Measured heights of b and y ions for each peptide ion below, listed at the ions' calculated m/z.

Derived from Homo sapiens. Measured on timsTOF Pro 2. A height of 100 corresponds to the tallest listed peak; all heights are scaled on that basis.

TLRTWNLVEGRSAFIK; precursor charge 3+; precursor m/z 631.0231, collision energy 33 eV
371.240 30 b(3)
389.732 42 y(7) 2+
443.251 39 b(7) 2+
454.253 35 y(8) 2+
472.288 30 b(4)
492.785 36 b(8) 2+
503.788 41 y(9) 2+
617.351 61 y(11) 2+
663.867 46 b(11) 2+
721.436 13 y(6)
742.902 49 b(13) 2+
760.915 31 y(13) 2+
772.410 34 b(6)
778.457 22 y(7)
816.436 52 b(14) 2+
872.978 100 b(15) 2+
885.494 21 b(7)
907.500 73 y(8)
984.562 17 b(8)
1006.568 36 y(9)
1113.605 18 b(9)
1119.652 29 y(10)

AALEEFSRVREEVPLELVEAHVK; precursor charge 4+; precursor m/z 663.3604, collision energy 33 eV
246.181 4 y(2)
256.166 15 b(3)
341.698 27 y(6) 2+
383.240 12 y(3)
398.240 15 y(7) 2+
452.730 14 b(8) 2+
454.277 33 y(4)
462.761 14 y(8) 2+
514.251 12 b(5)
567.830 1 y(10) 2+
583.320 61 y(5)
617.364 14 y(11) 2+
644.836 7 b(11) 2+
661.319 11 b(6)
682.388 100 y(6)
709.357 32 b(12) 2+
746.406 10 y(13) 2+
758.891 53 b(13) 2+
795.472 33 y(7)
807.418 12 b(14) 2+
863.960 65 b(15) 2+
924.515 32 y(8)
928.481 93 b(16) 2+
985.023 5 b(17) 2+
1034.557 13 b(18) 2+
1037.599 9 y(9)
1099.079 17 b(19) 2+
1134.597 10 b(20) 2+
1134.652 5 y(10)

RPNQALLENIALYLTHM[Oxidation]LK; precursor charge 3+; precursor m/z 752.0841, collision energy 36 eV
461.247 28 y(7) 2+
461.759 56 b(8) 2+
518.780 47 b(9) 2+
553.307 23 y(9) 2+
567.300 31 b(5)
575.322 44 b(10) 2+
610.841 55 b(11) 2+
645.339 64 y(5)
667.383 42 b(12) 2+
680.384 27 b(6)
758.423 34 y(6)
793.468 32 b(7)
921.486 29 y(7)
922.510 32 b(8)
924.510 24 b(16) 2+
1034.570 24 y(8)
1036.553 100 b(9)
1105.607 10 y(9)
1218.692 31 y(10)
1220.675 12 b(11)

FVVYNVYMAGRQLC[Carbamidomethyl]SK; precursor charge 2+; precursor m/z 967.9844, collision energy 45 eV
247.144 100 b(2)
623.319 40 b(5)
635.318 45 y(5)
722.387 44 b(6)
848.441 43 y(7)
919.478 43 y(8)
1050.518 75 y(9)
1213.582 78 y(10)
1300.651 25 b(11)
1312.650 7 y(11)